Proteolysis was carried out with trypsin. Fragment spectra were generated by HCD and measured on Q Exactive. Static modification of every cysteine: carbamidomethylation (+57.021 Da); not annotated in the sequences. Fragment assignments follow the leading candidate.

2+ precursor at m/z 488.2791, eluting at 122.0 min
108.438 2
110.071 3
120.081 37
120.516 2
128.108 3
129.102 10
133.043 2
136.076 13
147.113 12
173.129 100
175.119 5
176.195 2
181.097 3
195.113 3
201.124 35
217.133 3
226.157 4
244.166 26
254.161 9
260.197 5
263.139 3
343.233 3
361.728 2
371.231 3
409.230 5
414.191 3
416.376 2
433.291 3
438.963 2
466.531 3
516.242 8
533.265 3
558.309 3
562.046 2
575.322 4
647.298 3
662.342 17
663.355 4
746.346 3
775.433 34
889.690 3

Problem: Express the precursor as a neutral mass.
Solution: By the relation M = (m/z − 1.00728) × 2, M is 974.544 Da.

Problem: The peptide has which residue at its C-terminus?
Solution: Lysine, i.e. K.

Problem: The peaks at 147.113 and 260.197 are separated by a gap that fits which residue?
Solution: The residue matching the gap of 113.084 is leucine or isoleucine (L/I), residue mass 113.084.

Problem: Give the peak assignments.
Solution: y1-H2O = 129.102 | y1 = 147.113 | a2 = 173.129 | b2 = 201.124 | y2 = 260.197 | y3-H2O = 371.231 | internal-LSWE = 516.242 | y4 = 575.322 | y6 = 775.433

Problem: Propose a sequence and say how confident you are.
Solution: SILSWELK, probability 0.98

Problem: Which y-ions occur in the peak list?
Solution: y1, y2, y4 and y6.